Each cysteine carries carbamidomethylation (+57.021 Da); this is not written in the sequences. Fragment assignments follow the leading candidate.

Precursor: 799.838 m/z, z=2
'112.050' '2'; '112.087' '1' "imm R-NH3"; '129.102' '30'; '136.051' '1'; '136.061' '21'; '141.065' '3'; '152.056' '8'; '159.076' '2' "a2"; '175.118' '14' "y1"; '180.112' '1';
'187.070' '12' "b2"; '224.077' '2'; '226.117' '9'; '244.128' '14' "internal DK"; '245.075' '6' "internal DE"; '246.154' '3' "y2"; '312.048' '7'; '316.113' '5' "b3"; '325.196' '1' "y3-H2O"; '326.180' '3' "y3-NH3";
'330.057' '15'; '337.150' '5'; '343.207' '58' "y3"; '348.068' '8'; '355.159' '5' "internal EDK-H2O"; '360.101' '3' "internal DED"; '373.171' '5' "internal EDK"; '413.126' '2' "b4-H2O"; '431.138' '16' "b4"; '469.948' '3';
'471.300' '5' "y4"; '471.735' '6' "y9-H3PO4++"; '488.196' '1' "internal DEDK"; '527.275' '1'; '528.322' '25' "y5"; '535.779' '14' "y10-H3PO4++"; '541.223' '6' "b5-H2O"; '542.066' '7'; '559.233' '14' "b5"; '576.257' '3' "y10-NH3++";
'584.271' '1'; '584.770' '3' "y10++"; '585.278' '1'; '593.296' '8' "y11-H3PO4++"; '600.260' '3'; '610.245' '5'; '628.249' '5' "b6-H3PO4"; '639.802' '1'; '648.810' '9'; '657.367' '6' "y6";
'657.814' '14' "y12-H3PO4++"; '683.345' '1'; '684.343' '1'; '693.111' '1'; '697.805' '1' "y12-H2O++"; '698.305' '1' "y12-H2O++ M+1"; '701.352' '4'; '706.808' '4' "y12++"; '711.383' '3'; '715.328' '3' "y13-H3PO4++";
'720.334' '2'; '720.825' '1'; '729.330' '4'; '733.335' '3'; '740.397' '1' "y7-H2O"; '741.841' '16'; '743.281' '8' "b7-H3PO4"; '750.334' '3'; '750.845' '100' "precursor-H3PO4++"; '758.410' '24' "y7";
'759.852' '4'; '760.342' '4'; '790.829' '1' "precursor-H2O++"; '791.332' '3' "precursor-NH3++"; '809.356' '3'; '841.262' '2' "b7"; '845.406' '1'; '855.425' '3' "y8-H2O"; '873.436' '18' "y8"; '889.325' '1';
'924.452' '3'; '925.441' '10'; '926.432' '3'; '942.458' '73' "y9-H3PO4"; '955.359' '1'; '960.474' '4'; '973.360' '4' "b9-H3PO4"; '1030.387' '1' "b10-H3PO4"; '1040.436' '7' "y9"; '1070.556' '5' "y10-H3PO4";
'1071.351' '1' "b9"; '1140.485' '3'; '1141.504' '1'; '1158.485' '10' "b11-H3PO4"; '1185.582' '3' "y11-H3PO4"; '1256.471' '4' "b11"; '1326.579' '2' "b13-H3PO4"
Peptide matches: {"ADEDKS(+79.97)DTEGKPAR": "firm"}
Molecular formula: C60H100N19O30P | Calculated mass: 1597.6621 Da | Matched intensity: 71% | Taxon: Rattus norvegicus | Precursor neutral mass: 1597.661 Da

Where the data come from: Species in the dataset: Macaca mulatta and Rattus norvegicus. Proteolytic enzyme: trypsin. Mass spectrometer used: Q Exactive.